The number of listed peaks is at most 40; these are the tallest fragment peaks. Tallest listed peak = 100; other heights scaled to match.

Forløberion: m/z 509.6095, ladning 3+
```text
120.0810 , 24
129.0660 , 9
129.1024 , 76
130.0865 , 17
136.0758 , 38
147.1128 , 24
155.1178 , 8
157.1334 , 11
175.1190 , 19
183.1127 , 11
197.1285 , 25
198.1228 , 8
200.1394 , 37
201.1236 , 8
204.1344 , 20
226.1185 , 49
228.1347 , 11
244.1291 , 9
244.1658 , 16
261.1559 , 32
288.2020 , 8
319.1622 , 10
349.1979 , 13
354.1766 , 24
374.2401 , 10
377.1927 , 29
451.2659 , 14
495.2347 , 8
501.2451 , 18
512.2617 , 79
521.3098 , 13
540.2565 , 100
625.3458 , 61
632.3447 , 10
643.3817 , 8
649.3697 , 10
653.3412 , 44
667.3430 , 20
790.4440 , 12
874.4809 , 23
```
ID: RGYYIPQQFINK, confident, 99%
Modifications: none
Calculated monoisotopic mass: 1525.8041 Da
Share of listed intensity explained: 79%
Bond coverage: 8 of 11
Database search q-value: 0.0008
Order taken from the database: R1-Y3, P6-Q7
Peak labels: 147.1128 (y(1)) | 261.1559 (y(2)) | 374.2401 (y(3)) | 521.3098 (y(4)) | 649.3697 (y(5)) | 874.4809 (y(7)) | 377.1927 (b(3)) | 540.2565 (b(4)) | 653.3412 (b(5)) | 129.1024 (y(1)-H2O) | 130.0865 (y(1)-NH3) | 244.1291 (y(2)-NH3) | 632.3447 (y(5)-NH3) | 349.1979 (a(3)) | 512.2617 (a(4)) | 625.3458 (a(5)) | 198.1228 (int(PQ-CO)) | 200.1394 (int(IN-CO)) | 226.1185 (int(PQ)) | 228.1347 (int(IN)) | 354.1766 (int(PQQ)) | 501.2451 (int(PQQF)) | 120.0810 (Imm-F) | 136.0758 (Imm-Y)

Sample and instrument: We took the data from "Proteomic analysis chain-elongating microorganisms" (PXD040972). Sample details: organism: Clostridium kluyveri-dominated enrichment culture; material: cell pellet; medium: mineral medium. Enzymatic digestion was performed using trypsin. Fragmentation: HCD; instrument: Q Exactive.